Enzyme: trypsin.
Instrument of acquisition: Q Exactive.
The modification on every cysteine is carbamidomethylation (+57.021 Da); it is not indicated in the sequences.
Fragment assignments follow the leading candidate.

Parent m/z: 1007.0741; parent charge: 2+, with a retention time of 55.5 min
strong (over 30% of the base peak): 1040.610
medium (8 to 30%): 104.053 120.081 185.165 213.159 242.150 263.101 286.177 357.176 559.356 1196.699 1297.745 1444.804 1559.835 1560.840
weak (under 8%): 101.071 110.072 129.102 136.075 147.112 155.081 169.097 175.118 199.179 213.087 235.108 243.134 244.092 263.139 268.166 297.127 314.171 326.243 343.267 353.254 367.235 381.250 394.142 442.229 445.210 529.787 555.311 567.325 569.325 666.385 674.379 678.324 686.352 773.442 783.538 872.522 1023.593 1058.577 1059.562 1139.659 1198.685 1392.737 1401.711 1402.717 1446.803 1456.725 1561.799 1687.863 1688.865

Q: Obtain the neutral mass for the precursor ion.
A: M = (m/z − 1.00728) × 2 = 2012.134 Da.

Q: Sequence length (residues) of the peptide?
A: The peptide has 19 residues.

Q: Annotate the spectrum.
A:
175.118,y1 +R
559.356,y5
674.379,y6 +D
773.442,y7 +V
872.522,y8 +V
1040.610,y10 +PA
1139.659,y11 +V
1196.699,y12 +G
1297.745,y13 +T
1444.804,y14 +F
1559.835,y15 +D
213.159,b2 +VI
326.243,b3 +L
569.325,b5 +QD
1023.593,y10-NH3
185.165,a2
169.097,internal PA
235.108,internal DF-CO
242.150,internal LQ
244.092,internal QD
263.101,internal DF
268.166,internal VPA
314.171,internal VVD
357.176,internal LQD
367.235,internal VPAV
101.071,imm. Q
120.081,imm. F
1560.840,y15 M+1

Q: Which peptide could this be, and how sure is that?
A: VILQDFTGVPAVVDLASLR [0.99]

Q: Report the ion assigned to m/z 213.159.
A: m/z 213.159 = b2; the first 2 residues (VI), charge 1+.

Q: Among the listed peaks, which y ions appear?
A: y1, y5, y6, y7, y8, y10, y11, y12, y13, y14 and y15.

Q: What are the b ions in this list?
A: b2, b3 and b5.

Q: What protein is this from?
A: Aconitate hydratase (acnA, A0AAP4DIZ6), residues 93 to 111; the same sequence is also encoded elsewhere (other genes: 1).